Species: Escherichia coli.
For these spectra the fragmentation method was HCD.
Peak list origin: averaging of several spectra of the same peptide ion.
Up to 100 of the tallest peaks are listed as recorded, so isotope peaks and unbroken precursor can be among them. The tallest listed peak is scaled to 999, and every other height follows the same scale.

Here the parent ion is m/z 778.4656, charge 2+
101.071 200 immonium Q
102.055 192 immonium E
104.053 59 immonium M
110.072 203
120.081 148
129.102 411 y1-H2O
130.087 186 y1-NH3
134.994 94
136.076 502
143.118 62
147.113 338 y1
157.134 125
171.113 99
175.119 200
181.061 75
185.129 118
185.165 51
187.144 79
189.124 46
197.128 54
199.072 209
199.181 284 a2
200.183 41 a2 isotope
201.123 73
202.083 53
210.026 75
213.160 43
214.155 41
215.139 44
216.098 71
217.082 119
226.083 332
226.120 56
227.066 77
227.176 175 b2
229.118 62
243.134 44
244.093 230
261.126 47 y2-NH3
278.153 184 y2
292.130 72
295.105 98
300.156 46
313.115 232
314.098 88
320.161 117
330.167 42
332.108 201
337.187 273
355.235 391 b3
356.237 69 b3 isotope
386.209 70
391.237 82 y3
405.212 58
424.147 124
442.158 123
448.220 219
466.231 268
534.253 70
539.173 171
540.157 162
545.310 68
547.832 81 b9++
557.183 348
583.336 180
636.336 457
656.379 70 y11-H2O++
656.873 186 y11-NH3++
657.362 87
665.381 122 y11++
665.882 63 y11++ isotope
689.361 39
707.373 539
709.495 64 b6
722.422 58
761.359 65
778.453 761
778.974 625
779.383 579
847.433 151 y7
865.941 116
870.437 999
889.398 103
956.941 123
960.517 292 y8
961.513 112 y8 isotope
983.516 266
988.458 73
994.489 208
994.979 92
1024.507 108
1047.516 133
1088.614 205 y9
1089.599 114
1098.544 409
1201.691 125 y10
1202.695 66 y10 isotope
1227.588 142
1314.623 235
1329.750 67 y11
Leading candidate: IIQLKLEQQALMK (prob. 99%)
Bond coverage: 9 of 12